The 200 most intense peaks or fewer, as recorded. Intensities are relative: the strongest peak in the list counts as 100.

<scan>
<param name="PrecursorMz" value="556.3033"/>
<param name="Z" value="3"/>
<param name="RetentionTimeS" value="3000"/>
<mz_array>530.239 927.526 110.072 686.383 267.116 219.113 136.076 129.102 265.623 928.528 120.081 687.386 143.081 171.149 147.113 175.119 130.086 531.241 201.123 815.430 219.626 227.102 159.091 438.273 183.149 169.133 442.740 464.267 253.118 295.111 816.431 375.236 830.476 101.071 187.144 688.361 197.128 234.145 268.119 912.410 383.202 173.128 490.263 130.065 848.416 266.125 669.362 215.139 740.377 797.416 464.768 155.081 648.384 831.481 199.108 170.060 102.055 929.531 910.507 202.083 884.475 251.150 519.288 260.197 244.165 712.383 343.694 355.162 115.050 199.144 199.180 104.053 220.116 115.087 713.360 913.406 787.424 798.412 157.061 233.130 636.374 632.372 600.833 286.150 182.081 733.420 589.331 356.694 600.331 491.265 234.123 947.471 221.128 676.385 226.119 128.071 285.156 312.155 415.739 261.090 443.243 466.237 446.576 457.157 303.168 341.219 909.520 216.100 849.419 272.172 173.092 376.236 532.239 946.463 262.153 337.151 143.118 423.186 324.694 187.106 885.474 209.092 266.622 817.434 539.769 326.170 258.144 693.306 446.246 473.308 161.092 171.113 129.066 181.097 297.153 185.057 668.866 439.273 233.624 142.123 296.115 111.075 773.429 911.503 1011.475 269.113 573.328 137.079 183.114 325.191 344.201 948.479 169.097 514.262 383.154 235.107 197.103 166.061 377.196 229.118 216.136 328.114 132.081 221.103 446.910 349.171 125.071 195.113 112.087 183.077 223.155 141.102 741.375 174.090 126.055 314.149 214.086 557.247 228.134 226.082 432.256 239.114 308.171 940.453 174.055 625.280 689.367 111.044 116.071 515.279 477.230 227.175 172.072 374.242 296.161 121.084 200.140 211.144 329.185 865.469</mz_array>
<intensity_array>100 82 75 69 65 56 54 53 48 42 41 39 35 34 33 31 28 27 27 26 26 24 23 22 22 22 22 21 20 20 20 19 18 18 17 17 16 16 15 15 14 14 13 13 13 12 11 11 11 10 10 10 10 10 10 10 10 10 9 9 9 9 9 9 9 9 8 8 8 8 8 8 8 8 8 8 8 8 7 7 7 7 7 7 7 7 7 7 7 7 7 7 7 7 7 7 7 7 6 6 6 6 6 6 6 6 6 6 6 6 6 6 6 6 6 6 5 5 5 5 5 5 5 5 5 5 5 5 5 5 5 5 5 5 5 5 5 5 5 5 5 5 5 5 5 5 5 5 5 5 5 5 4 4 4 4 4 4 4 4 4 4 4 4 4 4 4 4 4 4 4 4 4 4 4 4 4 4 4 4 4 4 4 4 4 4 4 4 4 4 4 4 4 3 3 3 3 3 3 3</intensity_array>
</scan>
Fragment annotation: 175.119 is y1; 375.236 is y3; 432.256 is y4; 519.288 is y5; 632.372 is y6; 733.420 is y7; 830.476 is y8; 415.739 is y8++; 927.526 is y9; 464.267 is y9++; 286.150 is b2; 383.202 is b3; 530.239 is b4; 265.623 is b4++; 314.149 is b5++; 740.377 is b6; 909.520 is y9-H2O; 910.507 is y9-NH3; 466.237 is b4-CH4SO; 773.429 is b7-CH4SO; 712.383 is a6; 258.144 is int LSG; 296.161 is int PPT; 102.055 is Imm-E; 104.053 is Imm-M; 112.087 is Imm-R-NH3; 266.125 is b4++ iso1; 376.236 is y3 iso1; 464.768 is y9++ iso1; 531.241 is b4 iso1; 741.375 is b6 iso1; 831.481 is y8 iso1; 911.503 is y9-NH3 iso1; 928.528 is y9 iso1; 929.531 is y9 iso2
Hits:
1. REPM[Oxidation]PLPPTLSGSLR (almost certain)
Mods: oxidation on M4
Explained intensity: 25%
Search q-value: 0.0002

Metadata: The sample was sourced from Drosophila melanogaster. Proteins were digested with trypsin. Note that the data were acquired on Q Exactive with HCD fragmentation.